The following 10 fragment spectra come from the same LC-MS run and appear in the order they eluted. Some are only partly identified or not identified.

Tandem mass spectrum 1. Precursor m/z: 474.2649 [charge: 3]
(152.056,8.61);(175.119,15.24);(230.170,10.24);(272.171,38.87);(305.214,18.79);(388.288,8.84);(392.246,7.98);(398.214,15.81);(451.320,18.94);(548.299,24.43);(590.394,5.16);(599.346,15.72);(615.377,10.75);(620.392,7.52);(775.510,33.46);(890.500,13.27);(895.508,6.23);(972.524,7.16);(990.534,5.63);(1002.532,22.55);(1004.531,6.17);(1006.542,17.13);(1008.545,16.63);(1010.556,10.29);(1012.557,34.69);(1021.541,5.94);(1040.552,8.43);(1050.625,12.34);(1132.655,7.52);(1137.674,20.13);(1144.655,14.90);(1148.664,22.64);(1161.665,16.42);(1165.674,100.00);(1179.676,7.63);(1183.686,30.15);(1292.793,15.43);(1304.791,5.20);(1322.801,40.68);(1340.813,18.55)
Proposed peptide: [TMTpro]-SSS[Phospho]PARK[TMTpro] - 50%; or [TMTpro]-SS[Phospho]SPARK[TMTpro] - 15%; or none of these - 35%
Assigned peaks (first sequence):
tag ion 305.214
b1 392.246
y1 451.320
b3-H3PO4 548.299
y2-NH3 590.394
y4 775.510

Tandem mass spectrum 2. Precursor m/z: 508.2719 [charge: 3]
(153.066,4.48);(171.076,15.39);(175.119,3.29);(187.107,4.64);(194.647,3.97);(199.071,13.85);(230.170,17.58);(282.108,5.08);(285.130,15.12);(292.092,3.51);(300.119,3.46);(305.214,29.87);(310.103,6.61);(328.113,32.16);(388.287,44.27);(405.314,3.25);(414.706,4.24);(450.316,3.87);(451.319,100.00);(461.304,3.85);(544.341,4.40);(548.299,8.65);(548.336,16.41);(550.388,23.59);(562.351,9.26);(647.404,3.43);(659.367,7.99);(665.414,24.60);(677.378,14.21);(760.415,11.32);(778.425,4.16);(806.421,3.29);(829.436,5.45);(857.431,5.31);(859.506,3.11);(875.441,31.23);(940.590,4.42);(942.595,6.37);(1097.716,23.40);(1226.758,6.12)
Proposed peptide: [TMTpro]-VEGSES[Phospho]VK[TMTpro] - 65%; or [TMTpro]-GSEVES[Phospho]VK[TMTpro] - 15%; or none of these - 20%
Assigned peaks (first sequence):
tag ion 305.214
y4-H2O++ 414.706
y1 451.319
y2 550.388
a3 562.351
b4-H2O 659.367
b4 677.378
a5 778.425
b5 806.421
b6-H3PO4 875.441

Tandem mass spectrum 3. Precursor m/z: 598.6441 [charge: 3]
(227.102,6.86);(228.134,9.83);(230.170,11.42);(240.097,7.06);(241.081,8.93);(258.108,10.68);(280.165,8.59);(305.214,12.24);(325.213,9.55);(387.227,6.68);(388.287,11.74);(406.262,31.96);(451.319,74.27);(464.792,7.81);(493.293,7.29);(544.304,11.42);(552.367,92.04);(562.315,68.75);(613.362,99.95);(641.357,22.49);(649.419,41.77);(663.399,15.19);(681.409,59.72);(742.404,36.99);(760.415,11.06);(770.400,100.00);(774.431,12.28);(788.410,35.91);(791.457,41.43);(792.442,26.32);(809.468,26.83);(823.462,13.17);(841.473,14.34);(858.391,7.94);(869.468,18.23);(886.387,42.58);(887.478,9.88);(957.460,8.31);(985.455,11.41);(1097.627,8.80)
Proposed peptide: [TMTpro]-TSS[Phospho]PEVQETK[TMTpro] - 98%
Assigned peaks:
int PE 227.102
int VQ 228.134
int QE-H2O 240.097
int QE 258.108
tag ion 305.214
b1 406.262
y1 451.319
b2 493.293
y2 552.367
b3-H3PO4 562.315
y3-H2O 663.399
y3 681.409
b5-H3PO4 788.410
y4-H2O 791.457
y4-NH3 792.442
y4 809.468
a5 858.391
b5 886.387
b6-H3PO4 887.478
a6 957.460
b6 985.455

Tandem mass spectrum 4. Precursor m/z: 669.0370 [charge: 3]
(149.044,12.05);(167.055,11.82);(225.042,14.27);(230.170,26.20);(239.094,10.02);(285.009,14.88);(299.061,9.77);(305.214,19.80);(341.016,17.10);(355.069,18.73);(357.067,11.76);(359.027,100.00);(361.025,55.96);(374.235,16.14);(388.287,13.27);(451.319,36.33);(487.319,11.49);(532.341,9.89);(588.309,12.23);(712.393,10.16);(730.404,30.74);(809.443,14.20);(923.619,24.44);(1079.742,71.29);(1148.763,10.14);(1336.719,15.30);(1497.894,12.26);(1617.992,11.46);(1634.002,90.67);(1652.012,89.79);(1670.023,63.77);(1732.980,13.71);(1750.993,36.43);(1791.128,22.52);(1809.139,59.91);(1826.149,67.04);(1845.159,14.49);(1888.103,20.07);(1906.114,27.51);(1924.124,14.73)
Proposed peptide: [TMTpro]-S[Phospho]LSSS[Phospho]PVK[TMTpro]K[TMTpro] - 50%; or [TMTpro]-SLS[Phospho]SS[Phospho]PVK[TMTpro]K[TMTpro] - 15%; or [TMTpro]-SLSS[Phospho]S[Phospho]PVK[TMTpro]K[TMTpro] - 10%; or [TMTpro]-S[Phospho]LS[Phospho]SSPVK[TMTpro]K[TMTpro] - 5%; or none of these - 20%
Assigned peaks (first sequence):
tag ion 305.214
y1 451.319
b2-H3PO4 487.319
y4 1079.742
y5-H3PO4 1148.763

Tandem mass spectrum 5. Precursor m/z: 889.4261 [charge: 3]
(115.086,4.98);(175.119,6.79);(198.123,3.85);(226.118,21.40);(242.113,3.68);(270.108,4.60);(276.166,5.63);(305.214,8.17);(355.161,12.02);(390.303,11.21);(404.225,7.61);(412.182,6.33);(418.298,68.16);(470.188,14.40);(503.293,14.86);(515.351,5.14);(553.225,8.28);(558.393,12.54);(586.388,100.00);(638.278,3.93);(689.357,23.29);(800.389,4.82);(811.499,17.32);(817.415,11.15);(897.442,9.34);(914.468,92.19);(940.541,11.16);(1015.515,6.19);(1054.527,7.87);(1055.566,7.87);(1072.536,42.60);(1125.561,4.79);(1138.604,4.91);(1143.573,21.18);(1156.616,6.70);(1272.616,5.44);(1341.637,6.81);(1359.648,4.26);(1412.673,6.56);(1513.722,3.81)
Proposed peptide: [TMTpro]-LPAPQEDTAS[Phospho]EAGTPQGEVQTR - 95%
Assigned peaks:
y1 175.119
int PQ-CO 198.123
int PQ 226.118
y2 276.166
tag ion 305.214
int PQE 355.161
a1 390.303
y3 404.225
int PQGE 412.182
b1 418.298
int PQED 470.188
y4 503.293
b2 515.351
a3 558.393
b3 586.388
int PAPQED 638.278
y6 689.357
y7-NH3 800.389
b5 811.499
y7 817.415
y8-NH3 897.442
y8 914.468
b6 940.541
y9 1015.515
y10-H2O 1054.527
b7 1055.566
y10 1072.536
y11-H2O 1125.561
b8-H2O 1138.604
y11 1143.573
b8 1156.616
y12 1272.616
y13-H3PO4 1341.637
y14-H3PO4 1412.673
y15-H3PO4 1513.722

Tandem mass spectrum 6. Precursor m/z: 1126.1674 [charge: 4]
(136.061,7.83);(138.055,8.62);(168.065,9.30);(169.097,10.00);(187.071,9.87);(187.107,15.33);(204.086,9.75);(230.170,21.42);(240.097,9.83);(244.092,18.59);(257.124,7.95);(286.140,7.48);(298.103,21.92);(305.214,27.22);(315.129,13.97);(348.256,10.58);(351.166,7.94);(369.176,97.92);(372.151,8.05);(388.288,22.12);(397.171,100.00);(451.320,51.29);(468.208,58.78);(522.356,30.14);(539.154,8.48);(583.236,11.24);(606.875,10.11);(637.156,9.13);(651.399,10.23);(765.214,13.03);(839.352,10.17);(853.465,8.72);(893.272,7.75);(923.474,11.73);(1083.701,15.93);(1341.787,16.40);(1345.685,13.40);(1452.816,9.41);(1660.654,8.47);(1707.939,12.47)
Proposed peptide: unidentified

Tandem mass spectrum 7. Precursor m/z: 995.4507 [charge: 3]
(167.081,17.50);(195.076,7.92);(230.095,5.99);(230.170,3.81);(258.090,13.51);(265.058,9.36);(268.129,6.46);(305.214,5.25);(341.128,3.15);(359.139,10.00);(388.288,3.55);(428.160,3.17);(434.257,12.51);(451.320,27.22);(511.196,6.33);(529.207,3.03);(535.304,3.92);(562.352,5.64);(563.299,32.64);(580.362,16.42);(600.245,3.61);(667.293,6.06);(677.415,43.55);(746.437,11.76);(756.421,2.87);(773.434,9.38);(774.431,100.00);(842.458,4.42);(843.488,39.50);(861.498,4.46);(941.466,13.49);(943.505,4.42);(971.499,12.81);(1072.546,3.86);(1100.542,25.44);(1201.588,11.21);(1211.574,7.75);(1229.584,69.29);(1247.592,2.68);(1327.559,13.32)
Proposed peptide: [TMTpro]-EEPLS[Phospho]EEEPC[Carbamidomethyl]TSTAVPS[Phospho]PEK[TMTpro] - 98%
Assigned peaks:
int PC[Carbamidomethyl]-CO 230.095
int PC[Carbamidomethyl] 258.090
int PS[Phospho] 265.058
tag ion 305.214
int PC[Carbamidomethyl]T-H2O 341.128
int PC[Carbamidomethyl]T 359.139
b1 434.257
y1 451.320
a2 535.304
y2-H2O 562.352
b2 563.299
y2 580.362
y3 677.415
y4-H3PO4 746.437
b4 773.434
b5-H3PO4 842.458
y5-H3PO4 843.488
y5 941.466
b6-H3PO4 971.499
b7-H3PO4 1100.542
b8-H3PO4 1229.584
b8 1327.559

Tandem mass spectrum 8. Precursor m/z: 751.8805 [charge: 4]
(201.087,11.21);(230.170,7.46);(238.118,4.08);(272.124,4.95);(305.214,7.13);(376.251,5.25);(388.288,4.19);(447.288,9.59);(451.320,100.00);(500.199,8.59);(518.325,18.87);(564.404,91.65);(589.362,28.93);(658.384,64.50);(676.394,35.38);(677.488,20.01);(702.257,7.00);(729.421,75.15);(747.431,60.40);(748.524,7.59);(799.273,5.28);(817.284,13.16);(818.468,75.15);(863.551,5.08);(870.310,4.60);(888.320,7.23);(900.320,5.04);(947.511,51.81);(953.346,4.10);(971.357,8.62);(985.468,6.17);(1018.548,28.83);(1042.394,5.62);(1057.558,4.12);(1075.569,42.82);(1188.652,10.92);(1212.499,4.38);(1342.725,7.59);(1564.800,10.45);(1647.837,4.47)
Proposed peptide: [TMTpro]-AAAASAAEAGIAT[Phospho]PGTEDSDDALLK[TMTpro] - 85%; or [TMTpro]-AAAASAAEAGIATPGTEDS[Phospho]DDALLK[TMTpro] - 5%
Assigned peaks (first sequence):
int AE 201.087
int AAE 272.124
tag ion 305.214
b1 376.251
b2 447.288
y1 451.320
int PGTED 500.199
b3 518.325
y2 564.404
b4 589.362
b5-H2O 658.384
b5 676.394
y3 677.488
b6-H2O 729.421
b6 747.431
y4 748.524
b7 818.468
y5 863.551
b8 947.511
y16-NH3++ 985.468
b9 1018.548
b10-H2O 1057.558
b10 1075.569
b11 1188.652
b13-H3PO4 1342.725
y12 1564.800
y13-H3PO4 1647.837

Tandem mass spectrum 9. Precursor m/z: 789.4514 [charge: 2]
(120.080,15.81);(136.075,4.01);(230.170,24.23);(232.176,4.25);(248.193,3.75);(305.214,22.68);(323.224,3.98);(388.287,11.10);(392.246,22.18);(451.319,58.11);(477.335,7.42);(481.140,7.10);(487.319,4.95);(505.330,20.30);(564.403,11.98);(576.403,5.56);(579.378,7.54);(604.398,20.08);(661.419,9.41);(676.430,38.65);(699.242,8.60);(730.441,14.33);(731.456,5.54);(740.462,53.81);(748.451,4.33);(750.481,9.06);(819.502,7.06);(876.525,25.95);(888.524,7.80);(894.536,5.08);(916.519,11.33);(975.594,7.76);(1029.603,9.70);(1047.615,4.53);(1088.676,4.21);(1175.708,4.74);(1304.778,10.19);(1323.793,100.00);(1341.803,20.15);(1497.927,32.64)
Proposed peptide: [TMTpro]-SLVGS[Phospho]WLK[TMTpro] - 99%
Assigned peaks:
tag ion 305.214
b1 392.246
y1 451.319
a2 477.335
b2-H2O 487.319
b2 505.330
y2 564.403
a3 576.403
b3 604.398
b4 661.419
b5-H3PO4 730.441
parent-H3PO4++ 740.462
y3 750.481
y4-H3PO4 819.502
y5-H3PO4 876.525
b6-H3PO4 916.519
y6-H3PO4 975.594
b7-H3PO4 1029.603
y7-H3PO4 1088.676

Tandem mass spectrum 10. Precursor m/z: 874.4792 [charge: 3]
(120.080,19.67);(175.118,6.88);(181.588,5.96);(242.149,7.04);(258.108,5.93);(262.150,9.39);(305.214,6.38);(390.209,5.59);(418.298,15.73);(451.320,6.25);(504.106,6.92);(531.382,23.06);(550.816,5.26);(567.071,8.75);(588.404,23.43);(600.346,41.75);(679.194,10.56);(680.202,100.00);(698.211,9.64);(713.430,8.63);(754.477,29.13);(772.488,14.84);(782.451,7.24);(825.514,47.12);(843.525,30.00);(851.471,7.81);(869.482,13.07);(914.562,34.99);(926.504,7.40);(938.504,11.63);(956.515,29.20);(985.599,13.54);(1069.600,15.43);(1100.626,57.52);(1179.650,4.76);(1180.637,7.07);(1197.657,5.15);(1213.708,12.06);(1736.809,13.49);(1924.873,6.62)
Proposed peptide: [TMTpro]-LLGPSAAADILQLSSS[Phospho]LPLQSR - 90%; or [TMTpro]-LLGPSAAADILQLSS[Phospho]SLPLQSR - 10%
Assigned peaks (first sequence):
y1 175.118
int LQ 242.149
int AAD 258.108
y2 262.150
tag ion 305.214
y3 390.209
b1 418.298
b2 531.382
b3 588.404
y5 600.346
y6 713.430
b5-H2O 754.477
b5 772.488
y7-H3PO4 782.451
b6-H2O 825.514
b6 843.525
y8-H3PO4 869.482
b7 914.562
y9-H3PO4 956.515
b8 985.599
y10-H3PO4 1069.600
b9 1100.626
y11-H3PO4 1197.657
b10 1213.708

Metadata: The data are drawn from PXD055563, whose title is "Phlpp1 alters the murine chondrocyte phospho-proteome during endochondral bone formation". The sample was taken from Mus musculus. Enzyme used for proteolysis: trypsin. Instrument | Orbitrap Fusion Lumos.